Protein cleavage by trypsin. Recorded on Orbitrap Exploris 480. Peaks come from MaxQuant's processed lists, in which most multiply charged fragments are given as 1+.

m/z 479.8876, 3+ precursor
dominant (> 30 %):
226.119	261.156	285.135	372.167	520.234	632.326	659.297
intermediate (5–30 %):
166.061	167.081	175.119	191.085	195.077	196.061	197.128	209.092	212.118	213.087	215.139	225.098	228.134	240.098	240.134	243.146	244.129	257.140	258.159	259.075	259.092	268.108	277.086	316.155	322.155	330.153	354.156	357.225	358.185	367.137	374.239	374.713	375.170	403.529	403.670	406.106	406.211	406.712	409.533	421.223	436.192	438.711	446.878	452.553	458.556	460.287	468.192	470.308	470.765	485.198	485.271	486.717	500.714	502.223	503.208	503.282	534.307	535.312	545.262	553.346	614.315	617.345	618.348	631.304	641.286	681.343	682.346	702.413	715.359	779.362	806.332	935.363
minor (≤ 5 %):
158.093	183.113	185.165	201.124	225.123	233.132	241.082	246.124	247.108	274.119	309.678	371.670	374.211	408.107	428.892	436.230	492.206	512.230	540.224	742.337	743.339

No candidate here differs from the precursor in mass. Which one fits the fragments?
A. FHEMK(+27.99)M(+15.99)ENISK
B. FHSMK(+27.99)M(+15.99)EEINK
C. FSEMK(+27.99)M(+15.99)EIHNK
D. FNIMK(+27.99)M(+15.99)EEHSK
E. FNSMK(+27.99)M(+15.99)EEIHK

Option B, FHSMK(+27.99)M(+15.99)EEINK.

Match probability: 90%
Peak identities: [(261.156, "y2+"), (374.239, "y3+"), (503.282, "y4+"), (632.326, "y5+"), (779.362, "y6+"), (285.135, "b2+"), (372.167, "b3+"), (503.208, "b4+"), (659.297, "b5+"), (330.153, "b5++"), (806.332, "b6+"), (403.670, "b6++"), (468.192, "b7++"), (243.146, "y2-H2O+"), (244.129, "y2-NH3+"), (485.271, "y4-H2O+"), (614.315, "y5-H2O+"), (715.359, "y6-CH4SO+"), (354.156, "b3-H2O+"), (485.198, "b4-H2O+"), (641.286, "b5-H2O+"), (742.337, "b6-CH4SO+"), (257.140, "a2+"), (631.304, "a5+"), (458.556, "precursor-CH4SO+++"), (375.170, "internal-SMK(+27.99)"), (512.230, "internal-HSMK(+27.99)")]